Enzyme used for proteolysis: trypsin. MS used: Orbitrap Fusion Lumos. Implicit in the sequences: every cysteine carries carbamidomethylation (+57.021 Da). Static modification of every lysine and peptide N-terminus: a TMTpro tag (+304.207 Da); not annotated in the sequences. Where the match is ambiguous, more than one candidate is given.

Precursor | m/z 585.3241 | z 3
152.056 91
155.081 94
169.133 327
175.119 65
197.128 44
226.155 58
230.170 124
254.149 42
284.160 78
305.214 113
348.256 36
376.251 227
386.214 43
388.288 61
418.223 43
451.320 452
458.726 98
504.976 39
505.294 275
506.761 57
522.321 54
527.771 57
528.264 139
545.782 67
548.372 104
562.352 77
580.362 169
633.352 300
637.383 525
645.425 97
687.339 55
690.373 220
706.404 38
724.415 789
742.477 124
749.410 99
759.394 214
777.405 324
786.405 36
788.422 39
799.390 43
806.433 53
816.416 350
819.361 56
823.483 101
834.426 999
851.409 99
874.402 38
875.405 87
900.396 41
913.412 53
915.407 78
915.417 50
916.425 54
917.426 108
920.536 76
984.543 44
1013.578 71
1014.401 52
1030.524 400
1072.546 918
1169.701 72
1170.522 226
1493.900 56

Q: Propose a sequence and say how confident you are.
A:
1. AEQGSGPVSGEK	99%

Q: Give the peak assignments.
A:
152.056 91 ?
155.081 94 GP internal
169.133 327 PV-CO internal
175.119 65 ?
197.128 44 PV internal
226.155 58 ?
230.170 124 ?
254.149 42 GPV internal
284.160 78 PVS internal
305.214 113 tag ion
348.256 36 a1
376.251 227 b1
386.214 43 ?
388.288 61 ?
418.223 43 ?
451.320 452 y1
458.726 98 ?
504.976 39 ?
505.294 275 b2
506.761 57 ?
522.321 54 ?
527.771 57 ?
528.264 139 ?
545.782 67 ?
548.372 104 ?
562.352 77 y2-H2O
580.362 169 y2
633.352 300 b3
637.383 525 y3
645.425 97 ?
687.339 55 ?
690.373 220 b4
706.404 38 y4-H2O
724.415 789 y4
742.477 124 ?
749.410 99 a5
759.394 214 b5-H2O
777.405 324 b5
786.405 36 ?
788.422 39 ?
799.390 43 ?
806.433 53 a6
816.416 350 b6-H2O
819.361 56 ?
823.483 101 y5
834.426 999 b6
851.409 99 ?
874.402 38 ?
875.405 87 ?
900.396 41 ?
913.412 53 ?
915.407 78 ?
915.417 50 ?
916.425 54 ?
917.426 108 ?
920.536 76 y6
984.543 44 ?
1013.578 71 ?
1014.401 52 ?
1030.524 400 ?
1072.546 918 ?
1169.701 72 ?
1170.522 226 ?
1493.900 56 ?

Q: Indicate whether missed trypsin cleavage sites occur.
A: The peptide contains none.

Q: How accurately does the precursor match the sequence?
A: That is an error of +0.1 ppm, since the calculated m/z is 585.3241.